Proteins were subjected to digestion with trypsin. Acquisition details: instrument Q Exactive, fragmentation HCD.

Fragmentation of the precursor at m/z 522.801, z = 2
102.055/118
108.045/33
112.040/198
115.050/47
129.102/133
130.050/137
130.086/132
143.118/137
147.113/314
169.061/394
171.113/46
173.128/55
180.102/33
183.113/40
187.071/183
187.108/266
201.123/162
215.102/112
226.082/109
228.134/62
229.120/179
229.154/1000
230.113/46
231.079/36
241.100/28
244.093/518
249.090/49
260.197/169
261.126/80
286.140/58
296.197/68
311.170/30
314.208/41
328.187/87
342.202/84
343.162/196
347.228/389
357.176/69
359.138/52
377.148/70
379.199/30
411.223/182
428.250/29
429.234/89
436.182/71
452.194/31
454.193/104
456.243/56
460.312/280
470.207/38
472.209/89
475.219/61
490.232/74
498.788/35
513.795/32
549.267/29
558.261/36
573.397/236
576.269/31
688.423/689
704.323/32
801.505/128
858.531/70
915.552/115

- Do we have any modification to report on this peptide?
  Yes, it bears acetylation on the N-terminus.

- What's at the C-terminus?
  K = lysine.

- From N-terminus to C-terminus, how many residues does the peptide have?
  The peptide has 10 residues.

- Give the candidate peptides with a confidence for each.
  (+42.01)-SGGLDILSLK 0.99

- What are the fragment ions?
  147.113 (y1), 260.197 (y2), 347.228 (y3), 460.312 (y4), 573.397 (y5), 688.423 (y6), 801.505 (y7), 858.531 (y8), 915.552 (y9), 130.050 (b1), 187.071 (b2), 244.093 (b3), 357.176 (b4), 129.102 (y1-H2O), 130.086 (y1-NH3), 169.061 (b2-H2O), 226.082 (b3-H2O), 454.193 (b5-H2O), 102.055 (a1), 513.795 (parent-H2O^2), 115.050 (int GG), 143.118 (int GL-CO), 171.113 (int GL), 173.128 (int LS-CO), 183.113 (int LS-H2O), 201.123 (int LS), 228.134 (int GGL), 229.120 (int LD), 286.140 (int GLD), 296.197 (int ILS-H2O), 314.208 (int ILS), 342.202 (int LDI), 343.162 (int GGLD), 429.234 (int DILS)

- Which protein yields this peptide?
  Small ribosomal subunit protein uS2 (sta, P38979), residues 2 to 11; number of other genes with the same peptide: 1.